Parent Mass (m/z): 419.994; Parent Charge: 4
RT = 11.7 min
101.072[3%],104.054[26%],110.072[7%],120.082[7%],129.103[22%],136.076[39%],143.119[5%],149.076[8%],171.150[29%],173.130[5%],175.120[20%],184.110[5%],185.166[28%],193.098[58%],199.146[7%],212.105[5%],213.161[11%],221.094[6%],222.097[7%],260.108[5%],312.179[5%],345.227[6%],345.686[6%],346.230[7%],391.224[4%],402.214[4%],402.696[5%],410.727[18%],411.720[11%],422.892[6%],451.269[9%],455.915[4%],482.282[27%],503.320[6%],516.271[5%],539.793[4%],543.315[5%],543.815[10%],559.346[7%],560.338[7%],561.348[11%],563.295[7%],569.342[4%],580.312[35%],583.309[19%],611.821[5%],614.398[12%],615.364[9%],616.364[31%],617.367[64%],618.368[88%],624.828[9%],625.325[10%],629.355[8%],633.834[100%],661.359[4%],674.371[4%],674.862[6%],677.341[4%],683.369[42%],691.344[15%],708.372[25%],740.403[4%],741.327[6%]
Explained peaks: Imm-H 110.072, a2 171.150, y1 175.120, b2 199.146, y11 3+ 422.892, y12 3+ 455.915, y8 2+ 482.282, y9 2+ 539.793, y5 569.342, y10 2+ 583.309, y11-H2O 2+ 624.828, y11-NH3 2+ 625.325, y11 2+ 633.834, y12-H2O 2+ 674.371, y12-NH3 2+ 674.862, y12 2+ 683.369
Candidates: {"VVIVTSDHTRPLPSR": 0.99}
Chemical formula: C73H125N23O22
Calculated mass: 1675.9370 Da
Bond coverage: 8 of 14
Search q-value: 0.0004
Source protein: Transcriptional regulator (DEACI_1937, A0A8S0WNG9)
Residues: 63-77
Species: Acididesulfobacillus acetoxydans
Measured neutral mass: 1675.947 Da
Order taken from the database: H8-R10, P11-S14

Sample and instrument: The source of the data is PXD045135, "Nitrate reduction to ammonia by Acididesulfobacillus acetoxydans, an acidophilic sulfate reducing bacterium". Origin (species): Acididesulfobacillus acetoxydans. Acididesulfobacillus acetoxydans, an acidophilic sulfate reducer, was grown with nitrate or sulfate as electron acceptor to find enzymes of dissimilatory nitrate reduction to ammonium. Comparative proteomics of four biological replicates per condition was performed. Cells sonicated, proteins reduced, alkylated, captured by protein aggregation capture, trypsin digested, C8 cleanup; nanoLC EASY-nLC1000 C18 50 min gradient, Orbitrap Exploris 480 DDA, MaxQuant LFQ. The sample: strain: DSM 29876; material: cells; medium: anoxic basal medium with glycerol and yeast extract; time: mid-exponential phase; treatment: nitrate as electron acceptor (20 mM nitrate). Digested with trypsin. Mass spectrometer: Orbitrap Exploris 480. Fragmentation method: HCD.